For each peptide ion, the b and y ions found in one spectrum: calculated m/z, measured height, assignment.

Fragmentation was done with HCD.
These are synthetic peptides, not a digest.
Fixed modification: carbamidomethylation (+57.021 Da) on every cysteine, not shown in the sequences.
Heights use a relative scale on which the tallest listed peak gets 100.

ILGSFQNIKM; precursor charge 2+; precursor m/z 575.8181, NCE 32
m/z 150.058 (6) (y1)
m/z 227.175 (32) (b2)
m/z 278.153 (22) (y2)
m/z 284.197 (6) (b3)
m/z 505.280 (14) (y4)
m/z 633.339 (9) (y5)
m/z 760.399 (11) (b7)
m/z 780.407 (9) (y6)
m/z 867.439 (9) (y7)
m/z 873.483 (4) (b8)
m/z 924.461 (100) (y8)
m/z 1037.545 (27) (y9)

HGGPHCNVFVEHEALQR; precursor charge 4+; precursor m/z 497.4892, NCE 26
m/z 175.119 (16) (y1)
m/z 195.088 (5) (b2)
m/z 243.614 (53) (b5^2)
m/z 303.178 (5) (y2)
m/z 323.629 (30) (b6^2)
m/z 349.162 (7) (b4)
m/z 377.204 (58) (y6^2)
m/z 380.651 (43) (b7^2)
m/z 416.262 (25) (y3)
m/z 430.185 (67) (b8^2)
m/z 441.725 (19) (y7^2)
m/z 457.872 (87) (b12^3)
m/z 486.221 (41) (b5)
m/z 487.299 (100) (y4)
m/z 491.259 (20) (y8^2)
m/z 500.886 (84) (b13^3)
m/z 503.719 (48) (b9^2)
m/z 524.565 (21) (b14^3)
m/z 553.253 (46) (b10^2)
m/z 564.793 (59) (y9^2)
m/z 598.290 (7) (y15^3)
m/z 614.328 (30) (y10^2)
m/z 616.341 (95) (y5)
m/z 617.297 (74) (y16^3)
m/z 617.775 (66) (b11^2)
m/z 671.349 (44) (y11^2)
m/z 751.364 (79) (y12^2)
m/z 753.400 (26) (y6)
m/z 882.443 (20) (y7)
m/z 1128.580 (5) (y9)

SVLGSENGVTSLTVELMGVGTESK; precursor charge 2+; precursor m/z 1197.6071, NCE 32
m/z 187.108 (24) (b2)
m/z 234.145 (19) (y2)
m/z 357.213 (7) (b4)
m/z 363.187 (7) (y3)
m/z 464.235 (13) (y4)
m/z 521.257 (93) (y5)
m/z 573.288 (12) (b6)
m/z 620.325 (23) (y6)
m/z 677.346 (90) (y7)
m/z 687.331 (9) (b7)
m/z 744.352 (10) (b8)
m/z 808.387 (69) (y8)
m/z 843.421 (9) (b9)
m/z 911.467 (20) (y18^2)
m/z 921.471 (56) (y9)
m/z 944.468 (6) (b10)
m/z 1031.500 (8) (b11)
m/z 1050.514 (67) (y10)
m/z 1149.582 (43) (y11)
m/z 1250.630 (76) (y12)
m/z 1363.714 (25) (y13)
m/z 1450.746 (40) (y14)
m/z 1551.793 (100) (y15)
m/z 1707.883 (24) (y17)
m/z 1821.926 (28) (y18)

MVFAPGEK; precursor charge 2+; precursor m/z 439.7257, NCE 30
m/z 147.113 (3) (y1)
m/z 215.618 (1) (y4^2)
m/z 231.116 (17) (b2)
m/z 276.155 (3) (y2)
m/z 333.177 (6) (y3)
m/z 378.185 (2) (b3)
m/z 430.230 (100) (y4)
m/z 501.267 (18) (y5)
m/z 648.335 (60) (y6)
m/z 747.404 (14) (y7)

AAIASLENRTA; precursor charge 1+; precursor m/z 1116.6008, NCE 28
m/z 461.247 (100) (y4)
m/z 527.319 (10) (b6)
m/z 656.361 (12) (b7)
m/z 926.505 (57) (b9)
m/z 1027.553 (34) (b10)
m/z 1045.564 (61) (y10)

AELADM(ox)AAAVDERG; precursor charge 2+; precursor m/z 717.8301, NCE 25
m/z 201.087 (63) (b2)
m/z 232.140 (7) (y2)
m/z 314.171 (63) (b3)
m/z 361.183 (43) (y3)
m/z 385.208 (22) (b4)
m/z 468.216 (5) (y9^2)
m/z 476.210 (75) (y4)
m/z 500.235 (15) (b5)
m/z 525.730 (10) (y10^2)
m/z 561.248 (13) (y11^2)
m/z 575.278 (44) (y5)
m/z 617.790 (81) (y12^2)
m/z 646.315 (78) (y6)
m/z 647.271 (17) (b6)
m/z 680.314 (5) (b13^2)
m/z 682.312 (5) (y13^2)
m/z 717.353 (100) (y7)
m/z 788.390 (52) (y8)
m/z 789.345 (23) (b8)
m/z 860.382 (14) (b9)
m/z 935.425 (27) (y9)
m/z 959.450 (15) (b10)
m/z 1050.452 (61) (y10)
m/z 1074.477 (4) (b11)
m/z 1121.489 (49) (y11)
m/z 1203.520 (1) (b12)
m/z 1234.573 (11) (y12)

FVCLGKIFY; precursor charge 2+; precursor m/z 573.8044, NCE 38
m/z 182.081 (100) (y1)
m/z 247.144 (98) (b2)
m/z 329.150 (68) (y2)
m/z 353.191 (1) (b6^2)
m/z 370.721 (1) (y6^2)
m/z 407.175 (86) (b3)
m/z 409.733 (1) (b7^2)
m/z 442.234 (15) (y3)
m/z 450.736 (6) (y7^2)
m/z 520.259 (8) (b4)
m/z 570.329 (14) (y4)
m/z 577.280 (7) (b5)
m/z 627.350 (45) (y5)
m/z 705.375 (7) (b6)
m/z 740.434 (15) (y6)
m/z 818.459 (21) (b7)
m/z 900.465 (20) (y7)
m/z 965.528 (3) (b8)
m/z 999.533 (2) (y8)

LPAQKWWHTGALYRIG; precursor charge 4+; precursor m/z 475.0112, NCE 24
m/z 189.123 (2) (y2)
m/z 211.144 (3) (b2)
m/z 254.648 (1) (y4^2)
m/z 311.190 (3) (y5^2)
m/z 345.224 (3) (y3)
m/z 349.856 (1) (b8^3)
m/z 383.538 (1) (b9^3)
m/z 426.224 (3) (b11^3)
m/z 508.288 (16) (y4)
m/z 562.967 (18) (y14^3)
m/z 574.804 (1) (b9^2)
m/z 587.312 (3) (y10^2)
m/z 595.318 (100) (y15^3)
m/z 603.314 (2) (b10^2)
m/z 621.372 (6) (y5)
m/z 638.833 (13) (b11^2)
m/z 680.352 (2) (y11^2)
m/z 692.409 (2) (y6)
m/z 695.375 (2) (b12^2)
m/z 744.399 (2) (y12^2)
m/z 749.430 (4) (y7)
m/z 808.428 (2) (y13^2)
m/z 843.947 (2) (y14^2)
m/z 850.478 (3) (y8)

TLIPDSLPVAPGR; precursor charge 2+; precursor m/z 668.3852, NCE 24
m/z 175.119 (1) (y1)
m/z 215.139 (72) (b2)
m/z 232.140 (1) (y2)
m/z 298.679 (1) (y6^2)
m/z 328.223 (23) (b3)
m/z 329.193 (7) (y3)
m/z 355.221 (1) (y7^2)
m/z 400.230 (3) (y4)
m/z 425.276 (1) (b4)
m/z 456.251 (1) (y9^2)
m/z 499.299 (1) (y5)
m/z 504.777 (100) (y10^2)
m/z 540.303 (1) (b5)
m/z 561.319 (28) (y11^2)
m/z 596.352 (39) (y6)
m/z 627.335 (3) (b6)
m/z 709.436 (2) (y7)
m/z 740.419 (3) (b7)
m/z 796.468 (5) (y8)
m/z 911.495 (3) (y9)
m/z 936.540 (1) (b9)
m/z 1007.577 (1) (b10)
m/z 1008.547 (85) (y10)
m/z 1121.631 (3) (y11)

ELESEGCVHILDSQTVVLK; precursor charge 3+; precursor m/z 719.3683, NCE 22
m/z 147.113 (2) (y1)
m/z 243.134 (11) (b2)
m/z 260.197 (2) (y2)
m/z 372.177 (3) (b3)
m/z 626.867 (6) (y11^2)
m/z 676.401 (7) (y12^2)
m/z 756.416 (11) (y13^2)
m/z 774.472 (3) (y7)
m/z 784.927 (100) (y14^2)
m/z 849.448 (31) (y15^2)
m/z 889.499 (4) (y8)
m/z 892.964 (89) (y16^2)
m/z 957.485 (63) (y17^2)
m/z 1002.583 (3) (y9)

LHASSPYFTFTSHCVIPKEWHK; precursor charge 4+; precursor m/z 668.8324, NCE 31
m/z 147.113 (18) (y1)
m/z 243.134 (3) (y5^3)
m/z 251.150 (100) (b2)
m/z 284.172 (22) (y2)
m/z 297.156 (31) (b6^2)
m/z 322.187 (34) (b3)
m/z 364.198 (2) (y5^2)
m/z 378.687 (4) (b7^2)
m/z 409.219 (8) (b4)
m/z 412.724 (25) (y6^2)
m/z 445.233 (3) (y10^3)
m/z 452.222 (10) (b8^2)
m/z 469.266 (3) (y7^2)
m/z 470.251 (17) (y3)
m/z 474.243 (4) (y11^3)
m/z 496.251 (58) (b5)
m/z 502.745 (11) (b9^2)
m/z 507.926 (5) (y12^3)
m/z 556.949 (10) (y13^3)
m/z 576.280 (4) (b10^2)
m/z 590.631 (10) (y14^3)
m/z 593.304 (16) (b6)
m/z 598.816 (4) (y9^2)
m/z 599.294 (16) (y4)
m/z 626.803 (2) (b11^2)
m/z 639.654 (8) (y15^3)
m/z 667.345 (23) (y10^2)
m/z 710.861 (22) (y11^2)
m/z 726.359 (21) (y17^3)
m/z 727.389 (10) (y5)
m/z 755.370 (7) (y18^3)
m/z 756.367 (82) (b7)
m/z 761.385 (44) (y12^2)
m/z 818.864 (7) (b14^2)
m/z 824.441 (80) (y6)
m/z 834.919 (49) (y13^2)
m/z 868.398 (11) (b15^2)
m/z 885.443 (59) (y14^2)
m/z 903.436 (17) (b8)
m/z 924.941 (3) (b16^2)
m/z 937.525 (10) (y7)
m/z 958.977 (33) (y15^2)
m/z 1004.484 (8) (b9)
m/z 1036.594 (6) (y8)
m/z 1040.509 (6) (y16^2)
m/z 1089.036 (7) (y17^2)
m/z 1196.625 (8) (y9)

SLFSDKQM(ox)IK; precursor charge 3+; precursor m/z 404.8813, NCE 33
m/z 147.113 (100) (y1)
m/z 201.123 (34) (b2)
m/z 260.197 (21) (y2)
m/z 332.197 (15) (y5^2)
m/z 389.710 (11) (y6^2)
m/z 407.232 (18) (y3)
m/z 433.226 (57) (y7^2)
m/z 435.224 (10) (b4)
m/z 506.760 (37) (y8^2)
m/z 535.291 (20) (y4)
m/z 663.386 (22) (y5)
m/z 778.413 (21) (y6)
m/z 865.445 (28) (y7)

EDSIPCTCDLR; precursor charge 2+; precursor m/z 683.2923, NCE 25
m/z 175.119 (1) (y1)
m/z 245.077 (3) (b2)
m/z 288.203 (4) (y2)
m/z 332.109 (16) (b3)
m/z 445.193 (3) (b4)
m/z 461.199 (38) (y7^2)
m/z 517.742 (3) (y8^2)
m/z 563.261 (1) (y4)
m/z 664.308 (2) (y5)
m/z 824.339 (3) (y6)
m/z 921.392 (100) (y7)
m/z 1034.476 (1) (y8)
m/z 1121.508 (2) (y9)

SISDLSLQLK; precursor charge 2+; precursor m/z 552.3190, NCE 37
m/z 147.113 (21) (y1)
m/z 201.123 (96) (b2)
m/z 260.197 (38) (y2)
m/z 288.155 (9) (b3)
m/z 388.255 (34) (y3)
m/z 403.182 (39) (b4)
m/z 501.340 (27) (y4)
m/z 516.266 (17) (b5)
m/z 588.372 (47) (y5)
m/z 701.456 (40) (y6)
m/z 816.483 (19) (y7)
m/z 903.515 (100) (y8)